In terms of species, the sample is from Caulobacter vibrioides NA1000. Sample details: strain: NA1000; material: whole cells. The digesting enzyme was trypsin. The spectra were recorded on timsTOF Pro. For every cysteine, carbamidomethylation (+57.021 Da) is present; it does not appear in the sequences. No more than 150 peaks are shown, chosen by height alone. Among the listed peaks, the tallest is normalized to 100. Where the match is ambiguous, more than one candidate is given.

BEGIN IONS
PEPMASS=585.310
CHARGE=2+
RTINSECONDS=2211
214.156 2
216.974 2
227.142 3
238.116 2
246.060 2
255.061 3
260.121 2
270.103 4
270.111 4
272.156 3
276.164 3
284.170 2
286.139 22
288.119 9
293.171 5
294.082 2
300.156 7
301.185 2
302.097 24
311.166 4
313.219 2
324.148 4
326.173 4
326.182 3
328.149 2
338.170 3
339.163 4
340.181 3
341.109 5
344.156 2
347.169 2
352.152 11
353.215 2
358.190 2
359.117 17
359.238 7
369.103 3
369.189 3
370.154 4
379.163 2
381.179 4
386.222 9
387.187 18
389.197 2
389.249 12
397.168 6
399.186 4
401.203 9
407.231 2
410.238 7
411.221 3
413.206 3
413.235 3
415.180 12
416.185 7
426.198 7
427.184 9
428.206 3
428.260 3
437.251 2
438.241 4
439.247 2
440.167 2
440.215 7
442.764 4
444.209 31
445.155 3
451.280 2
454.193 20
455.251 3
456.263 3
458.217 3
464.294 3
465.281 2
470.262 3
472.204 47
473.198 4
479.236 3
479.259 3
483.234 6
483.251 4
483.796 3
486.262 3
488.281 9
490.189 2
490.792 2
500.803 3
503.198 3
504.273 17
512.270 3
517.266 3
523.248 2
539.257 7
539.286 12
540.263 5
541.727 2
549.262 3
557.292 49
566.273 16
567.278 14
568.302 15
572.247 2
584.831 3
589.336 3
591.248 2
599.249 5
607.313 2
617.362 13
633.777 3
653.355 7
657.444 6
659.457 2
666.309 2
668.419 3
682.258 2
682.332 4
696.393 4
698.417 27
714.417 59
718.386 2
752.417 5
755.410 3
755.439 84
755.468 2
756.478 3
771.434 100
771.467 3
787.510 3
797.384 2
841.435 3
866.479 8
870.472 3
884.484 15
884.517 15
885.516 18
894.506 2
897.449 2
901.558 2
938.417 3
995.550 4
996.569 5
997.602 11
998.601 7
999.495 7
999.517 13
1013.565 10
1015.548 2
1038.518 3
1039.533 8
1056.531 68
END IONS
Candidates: {"LGDEGIPELAR": "high, 99%"}
Modifications: none; Share of listed intensity explained: 39%; Cleavages seen: 8 of 10; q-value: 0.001; Organism: Caulobacter vibrioides; Peptide ends: one end was not made by the enzyme
Fragment ions: y5-H2O²⁺ 284.170, b3 286.139, y5²⁺ 293.171, internal EGI 300.156, internal GDE 302.097, internal GDEG 359.117, y3 359.238, a4 387.187, b4-H2O 397.168, internal PELA 411.221, b4 415.180, b4 isotope 416.185, a5 444.209, b5-H2O 454.193, b5 472.204, y4 488.281, y5-NH3 568.302, b7 682.332, y6 698.417, y7 755.439, y8-H2O 866.479, y8 884.484, y9 999.517, y10-H2O 1038.518, y10 1056.531